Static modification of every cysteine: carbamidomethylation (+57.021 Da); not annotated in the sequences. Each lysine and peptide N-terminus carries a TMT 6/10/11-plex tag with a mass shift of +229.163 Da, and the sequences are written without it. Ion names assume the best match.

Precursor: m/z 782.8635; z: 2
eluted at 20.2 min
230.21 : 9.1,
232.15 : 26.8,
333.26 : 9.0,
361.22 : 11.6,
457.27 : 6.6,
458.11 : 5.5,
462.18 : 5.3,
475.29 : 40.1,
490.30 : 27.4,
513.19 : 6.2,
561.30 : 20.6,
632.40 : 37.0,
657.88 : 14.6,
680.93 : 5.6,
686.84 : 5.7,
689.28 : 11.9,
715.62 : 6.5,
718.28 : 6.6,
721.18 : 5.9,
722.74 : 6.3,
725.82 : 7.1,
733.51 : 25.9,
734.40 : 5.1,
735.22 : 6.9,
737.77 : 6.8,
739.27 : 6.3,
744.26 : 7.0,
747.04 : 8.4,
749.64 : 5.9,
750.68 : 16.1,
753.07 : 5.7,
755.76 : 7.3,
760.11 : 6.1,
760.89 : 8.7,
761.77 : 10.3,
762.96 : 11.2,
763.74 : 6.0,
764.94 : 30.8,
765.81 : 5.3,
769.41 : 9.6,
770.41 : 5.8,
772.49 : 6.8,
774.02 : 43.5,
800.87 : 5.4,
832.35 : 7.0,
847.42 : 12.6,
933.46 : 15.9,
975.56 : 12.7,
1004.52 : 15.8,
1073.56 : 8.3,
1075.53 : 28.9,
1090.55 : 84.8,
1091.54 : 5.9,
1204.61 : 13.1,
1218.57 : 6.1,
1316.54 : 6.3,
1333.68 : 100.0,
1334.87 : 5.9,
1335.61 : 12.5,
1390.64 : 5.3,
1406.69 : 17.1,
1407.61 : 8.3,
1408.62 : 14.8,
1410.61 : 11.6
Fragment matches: y2+ +GR at 232.15, y4+ +QD at 475.29, y6+ +QD at 718.28, y7+ +N at 832.35, y8+ +T at 933.46, y9+ +A at 1004.52, y10+ +A at 1075.53, y11+ +E at 1204.61, b1+ +M at 361.22, b2+ +E at 490.30, b3+ +A at 561.30, b4+ +A at 632.40, b5+ +T at 733.51, b6+ +N at 847.42, b7+ +Q at 975.56, b8+ +D at 1090.55, b9+ +Q at 1218.57, b10+ +D at 1333.68, b11+ +G at 1390.64, y4-H2O+ at 457.27, b8-NH3+ at 1073.56, b10-NH3+ at 1316.54, a1+ at 333.26, a2+ at 462.18, prec-H2O++ at 774.02, b5+ 13C at 734.40, b8+ 13C at 1091.54, b10+ 13C at 1334.87
Best match: MEAATNQDQDGR [0.99]
Modified residues: only the fixed ones; Chemical formula: C58[13C]4H102N19[15N]O25S; Error: -1.6 ppm; Backbone bonds with an ion: 11 of 11; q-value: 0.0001; Protein: Volume-regulated anion channel subunit LRRC8D (LRRC8D, Q7L1W4); Position in protein: 82-93; Precursor neutral mass: 1563.712 Da; Order not fixed by the main ion series: none

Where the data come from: Origin (species): Homo sapiens. Experimental condition: fraction: 5. The protease here was trypsin. Spectra were recorded on Orbitrap Fusion Lumos using CID fragmentation. Expect fragment mass errors of up to 0.5 m/z.